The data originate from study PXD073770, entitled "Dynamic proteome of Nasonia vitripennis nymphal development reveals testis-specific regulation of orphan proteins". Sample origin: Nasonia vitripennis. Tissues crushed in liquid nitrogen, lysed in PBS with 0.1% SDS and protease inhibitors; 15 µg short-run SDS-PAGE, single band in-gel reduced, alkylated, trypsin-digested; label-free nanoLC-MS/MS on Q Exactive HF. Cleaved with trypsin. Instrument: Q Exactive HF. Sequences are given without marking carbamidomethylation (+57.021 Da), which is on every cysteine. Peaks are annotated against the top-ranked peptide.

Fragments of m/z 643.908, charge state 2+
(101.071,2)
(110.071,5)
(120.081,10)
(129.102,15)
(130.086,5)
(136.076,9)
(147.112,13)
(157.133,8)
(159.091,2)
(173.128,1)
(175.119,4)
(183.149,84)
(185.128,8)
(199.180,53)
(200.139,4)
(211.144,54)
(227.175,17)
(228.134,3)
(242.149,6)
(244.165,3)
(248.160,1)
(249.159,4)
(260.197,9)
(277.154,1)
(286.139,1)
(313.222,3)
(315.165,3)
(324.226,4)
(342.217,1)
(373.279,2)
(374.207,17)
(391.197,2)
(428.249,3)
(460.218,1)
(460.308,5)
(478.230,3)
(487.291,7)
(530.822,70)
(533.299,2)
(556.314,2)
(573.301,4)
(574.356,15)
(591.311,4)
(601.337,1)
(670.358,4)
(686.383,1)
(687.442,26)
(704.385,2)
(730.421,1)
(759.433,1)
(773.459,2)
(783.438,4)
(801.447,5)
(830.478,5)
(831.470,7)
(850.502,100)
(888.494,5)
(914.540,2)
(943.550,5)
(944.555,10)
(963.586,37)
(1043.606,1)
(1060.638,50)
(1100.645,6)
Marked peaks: 147.112: y1 +K, 260.197: y2 +L, 373.279: y3 +L, 460.308: y4 +S, 574.356: y5 +N, 687.442: y6 +I, 850.502: y7 +Y, 963.586: y8 +L, 1060.638: y9 +P, 530.822: y9++, 227.175: b2 +LL, 324.226: b3 +P, 914.540: b8, 129.102: y1-H2O, 130.086: y1-NH3, 1043.606: y9-NH3, 199.180: a2, 183.149: internal LP-CO, 200.139: internal IN-CO, 211.144: internal LP, 228.134: internal IN, 249.159: internal LY-CO, 277.154: internal LY, 315.165: internal INS, 374.207: internal PLY, 391.197: internal YIN, 428.249: internal INSL, 478.230: internal YINS, 487.291: internal LPLY, 601.337: internal PLYIN, 136.076: immonium Y
Peptide candidates:
  LLPLYINSLLK (high)
Mods: none
Theoretical neutral mass: 1285.8010 Da
Explained intensity: 83%
Backbone bonds with an ion: 9 of 10
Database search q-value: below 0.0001
Protein's organism: Nasonia vitripennis
Measured neutral mass: 1285.801 Da